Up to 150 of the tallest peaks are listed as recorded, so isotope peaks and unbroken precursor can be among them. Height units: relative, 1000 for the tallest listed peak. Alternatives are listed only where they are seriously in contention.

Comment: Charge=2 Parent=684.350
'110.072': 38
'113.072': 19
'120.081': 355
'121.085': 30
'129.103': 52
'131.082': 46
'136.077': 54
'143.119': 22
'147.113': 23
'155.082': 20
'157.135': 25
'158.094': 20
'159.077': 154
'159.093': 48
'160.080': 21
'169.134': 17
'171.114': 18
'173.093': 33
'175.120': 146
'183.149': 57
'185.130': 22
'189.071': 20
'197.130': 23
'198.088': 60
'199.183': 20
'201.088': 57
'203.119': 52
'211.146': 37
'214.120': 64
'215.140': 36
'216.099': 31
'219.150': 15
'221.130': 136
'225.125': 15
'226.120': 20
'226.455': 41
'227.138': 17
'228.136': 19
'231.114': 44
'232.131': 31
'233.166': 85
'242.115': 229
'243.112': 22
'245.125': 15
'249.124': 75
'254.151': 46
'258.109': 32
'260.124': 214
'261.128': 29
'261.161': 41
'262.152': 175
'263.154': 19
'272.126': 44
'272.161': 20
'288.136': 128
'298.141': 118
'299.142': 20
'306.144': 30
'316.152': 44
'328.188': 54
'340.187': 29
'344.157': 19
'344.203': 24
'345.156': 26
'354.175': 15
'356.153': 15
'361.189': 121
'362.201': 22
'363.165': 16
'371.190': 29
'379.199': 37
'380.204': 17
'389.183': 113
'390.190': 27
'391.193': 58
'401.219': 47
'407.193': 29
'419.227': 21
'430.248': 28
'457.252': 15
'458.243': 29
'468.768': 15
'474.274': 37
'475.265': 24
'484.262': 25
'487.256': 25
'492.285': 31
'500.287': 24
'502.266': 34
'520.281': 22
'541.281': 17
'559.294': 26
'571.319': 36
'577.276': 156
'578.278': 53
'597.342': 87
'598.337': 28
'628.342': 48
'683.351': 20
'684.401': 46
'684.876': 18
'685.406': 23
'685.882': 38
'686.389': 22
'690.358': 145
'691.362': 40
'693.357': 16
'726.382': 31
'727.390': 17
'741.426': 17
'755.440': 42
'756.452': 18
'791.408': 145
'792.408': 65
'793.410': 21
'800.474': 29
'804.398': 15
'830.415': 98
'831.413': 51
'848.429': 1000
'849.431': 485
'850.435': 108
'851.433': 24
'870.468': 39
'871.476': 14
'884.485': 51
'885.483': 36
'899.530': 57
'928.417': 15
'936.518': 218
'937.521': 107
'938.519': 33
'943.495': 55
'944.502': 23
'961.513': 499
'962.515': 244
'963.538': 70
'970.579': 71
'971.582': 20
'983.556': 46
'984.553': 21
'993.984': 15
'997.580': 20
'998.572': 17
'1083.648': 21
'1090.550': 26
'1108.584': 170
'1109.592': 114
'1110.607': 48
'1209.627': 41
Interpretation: TGTFLGTLWESR
Chance of being right: 50%
Not ruled out: TGTFIGTLWESR, probability 50%
Leucine and isoleucine cannot be told apart here.
Precursor neutral mass: 1366.685 Da
Ion assignments for the first candidate: 175.120 = y1, 262.152 = y2, 391.193 = y3, 577.276 = y4, 690.358 = y5, 791.408 = y6, 848.429 = y7, 961.513 = y8, 1108.584 = y9, 1209.627 = y10, 159.077 = b2, 260.124 = b3, 407.193 = b4, 520.281 = b5, 158.094 = y1-NH3, 245.125 = y2-NH3, 830.415 = y7-H2O, 943.495 = y8-H2O, 242.115 = b3-H2O, 389.183 = b4-H2O, 502.266 = b5-H2O, 559.294 = b6-H2O, 131.082 = a2, 232.131 = a3, 379.199 = a4, 492.285 = a5, 143.119 = internal LG-CO, 171.114 = internal LG, 197.130 = internal TL-H2O, 215.140 = internal TL, 221.130 = internal TF-CO, 231.114 = internal TF-H2O, 233.166 = internal FL-CO, 249.124 = internal TF, 254.151 = internal LGT-H2O, 261.161 = internal FL, 272.161 = internal LGT, 288.136 = internal GTF-H2O, 306.144 = internal GTF, 401.219 = internal TLW, 419.227 = internal GTFL, 458.243 = internal GTLW, 120.081 = immonium F, 159.093 = immonium W, 121.085 = immonium F 13C, 160.080 = b2 13C, 261.128 = b3 13C, 263.154 = y2 13C, 380.204 = a4 13C, 390.190 = b4-H2O 13C, 578.278 = y4 13C, 691.362 = y5 13C, 792.408 = y6 13C, 793.410 = y6 13C2, 831.413 = y7-H2O 13C, 849.431 = y7 13C, 850.435 = y7 13C2, 851.433 = y7 13C3, 944.502 = y8-H2O 13C, 962.515 = y8 13C, 1109.592 = y9 13C

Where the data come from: Proteolysis: trypsin. Peptide fragmentation: HCD.